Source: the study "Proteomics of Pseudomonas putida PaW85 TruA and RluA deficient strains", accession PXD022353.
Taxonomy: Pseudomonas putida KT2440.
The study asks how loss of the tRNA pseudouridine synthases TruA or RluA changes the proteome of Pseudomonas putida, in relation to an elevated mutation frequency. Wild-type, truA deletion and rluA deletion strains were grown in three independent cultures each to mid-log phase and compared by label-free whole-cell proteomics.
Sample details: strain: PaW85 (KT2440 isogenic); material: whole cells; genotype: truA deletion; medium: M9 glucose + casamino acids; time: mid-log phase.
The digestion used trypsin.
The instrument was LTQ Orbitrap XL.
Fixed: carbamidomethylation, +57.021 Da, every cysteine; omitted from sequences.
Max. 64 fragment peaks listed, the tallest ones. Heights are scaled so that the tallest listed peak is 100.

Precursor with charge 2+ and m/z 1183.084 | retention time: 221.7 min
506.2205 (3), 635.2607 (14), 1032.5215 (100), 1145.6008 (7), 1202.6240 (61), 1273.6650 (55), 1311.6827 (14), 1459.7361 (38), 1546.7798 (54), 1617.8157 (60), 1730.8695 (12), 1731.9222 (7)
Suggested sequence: FTQEEIASWAGLPYHELAFR (confidence 90%)
Explained intensity: 95% | Bond coverage: 9 of 19 | Species: Pseudomonas putida | Measured neutral mass: 2364.153 Da | Residues whose order the peaks leave open: F1-E4, P13-R20
Labelled peaks:
506.2205 3 b4
635.2607 14 b5
1032.5215 100 y8
1145.6008 7 y9
1202.6240 61 y10
1273.6650 55 y11
1311.6827 14 ?
1459.7361 38 y12
1546.7798 54 y13
1617.8157 60 y14
1730.8695 12 y15
1731.9222 7 ?